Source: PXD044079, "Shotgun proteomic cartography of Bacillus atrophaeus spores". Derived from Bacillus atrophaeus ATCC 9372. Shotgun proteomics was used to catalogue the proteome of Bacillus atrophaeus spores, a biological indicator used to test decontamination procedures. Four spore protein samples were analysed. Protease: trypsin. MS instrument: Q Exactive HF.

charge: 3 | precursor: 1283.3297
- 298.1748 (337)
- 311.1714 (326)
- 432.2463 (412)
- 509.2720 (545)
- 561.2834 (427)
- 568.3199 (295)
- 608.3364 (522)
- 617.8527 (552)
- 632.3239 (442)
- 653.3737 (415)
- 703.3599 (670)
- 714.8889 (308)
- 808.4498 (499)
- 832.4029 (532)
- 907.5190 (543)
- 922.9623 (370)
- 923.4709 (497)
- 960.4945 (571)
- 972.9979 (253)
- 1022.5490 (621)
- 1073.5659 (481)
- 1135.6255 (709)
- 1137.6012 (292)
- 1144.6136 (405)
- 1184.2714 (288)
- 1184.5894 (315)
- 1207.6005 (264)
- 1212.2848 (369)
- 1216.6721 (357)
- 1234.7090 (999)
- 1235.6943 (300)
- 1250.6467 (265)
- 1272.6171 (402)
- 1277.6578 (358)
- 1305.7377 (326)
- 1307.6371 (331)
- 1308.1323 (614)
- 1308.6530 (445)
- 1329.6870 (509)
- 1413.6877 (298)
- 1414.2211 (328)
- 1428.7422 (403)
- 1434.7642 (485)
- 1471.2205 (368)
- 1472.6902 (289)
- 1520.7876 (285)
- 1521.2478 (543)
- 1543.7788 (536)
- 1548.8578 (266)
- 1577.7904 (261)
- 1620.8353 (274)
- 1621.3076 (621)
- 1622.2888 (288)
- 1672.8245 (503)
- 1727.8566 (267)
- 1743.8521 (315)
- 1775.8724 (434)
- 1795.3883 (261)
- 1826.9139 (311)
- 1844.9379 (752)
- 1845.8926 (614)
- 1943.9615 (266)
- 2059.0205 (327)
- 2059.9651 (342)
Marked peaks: 432.2463 y4+, 561.2834 y5+, 632.3239 y6+, 703.3599 y7+, 832.4029 y8+, 960.4945 y9+, 1073.5659 y10+, 1144.6136 y11+, 1329.6870 y13+, 1428.7422 y14+, 714.8889 y14++, 1543.7788 y15+, 1672.8245 y16+, 1743.8521 y17+, 1844.9379 y18+, 922.9623 y18++, 1943.9615 y19+, 2059.0205 y20+, 1207.6005 y23++, 1307.6371 y25++, 1413.6877 y27++, 1471.2205 y28++, 1520.7876 y29++, 1620.8353 y31++, 1775.8724 y34++, 1184.2714 y34+++, 298.1748 b3+, 509.2720 b5+, 608.3364 b6+, 808.4498 b8+, 907.5190 b9+, 1022.5490 b10+, 1135.6255 b11+, 1234.7090 b12+, 1305.7377 b13+, 1434.7642 b14+, 1826.9139 y18-H2O+, 1216.6721 b12-H2O+, 1277.6578 prec-NH3+++, 311.1714 int(PNV), 923.4709 y18++ M+1, 1308.1323 y25++ M+1
Top hit: VPTPNVSLVDLVAELNQDVTAEDVNAALKEAAEGDLK
Match probability: 99%
Modified residues: none | Chemical formula: C166H275N43O61 | Monoisotopic mass: 3846.9739 Da | Error: -1.7 ppm | Intensity explained: 70% | Bonds covered: 26 of 36 | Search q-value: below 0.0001 | Measured neutral mass: 3846.967 Da | Stretches of unproven order: V1-T3, P4-N5, S7-L8, L15-Q17, N25-A26, G34-K37